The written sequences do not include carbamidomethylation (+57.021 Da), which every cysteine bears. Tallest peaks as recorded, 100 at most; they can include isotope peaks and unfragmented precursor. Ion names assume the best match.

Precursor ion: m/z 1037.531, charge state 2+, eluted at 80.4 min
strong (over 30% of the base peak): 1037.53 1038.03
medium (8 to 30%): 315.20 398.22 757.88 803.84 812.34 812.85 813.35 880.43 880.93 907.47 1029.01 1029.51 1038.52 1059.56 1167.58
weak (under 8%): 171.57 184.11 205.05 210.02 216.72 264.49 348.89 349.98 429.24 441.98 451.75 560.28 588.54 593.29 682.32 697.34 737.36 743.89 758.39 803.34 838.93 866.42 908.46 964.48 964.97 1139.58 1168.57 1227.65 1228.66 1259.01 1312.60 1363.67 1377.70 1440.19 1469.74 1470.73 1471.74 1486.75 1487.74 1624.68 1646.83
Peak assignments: 1038.03 precursor 2+ isotope | 1037.53 precursor 2+ | 1038.52 precursor 2+ 2nd isotope | 907.47 y8 | 880.43 b14 2+ | 315.20 y3 | 398.22 b3 | 757.88 b12 2+ | 1029.01 precursor-NH3 2+ | 1029.51 precursor-NH3 2+ isotope | 880.93 b14 2+ isotope | 1167.58 b9 | 1139.58 a9 | 560.28 y5 | 697.34 y6 | 429.24 y4 | 1377.70 b11 | 838.93 y14 2+ | 758.39 b12 2+ isotope | 593.29 PLHMN internal | 964.48 b16 2+
Putative peptide: LFHPCRENIPLHMNPAK - 0.90
Modified residues: only the fixed ones; Matched intensity: 61%; Bond coverage: 7 of 16

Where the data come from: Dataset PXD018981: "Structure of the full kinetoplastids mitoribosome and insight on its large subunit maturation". The study's record names Leishmania tarentolae and Trypanosoma cruzi cruzi. Digestion of the proteins employed trypsin. Instrument of acquisition: Q Exactive.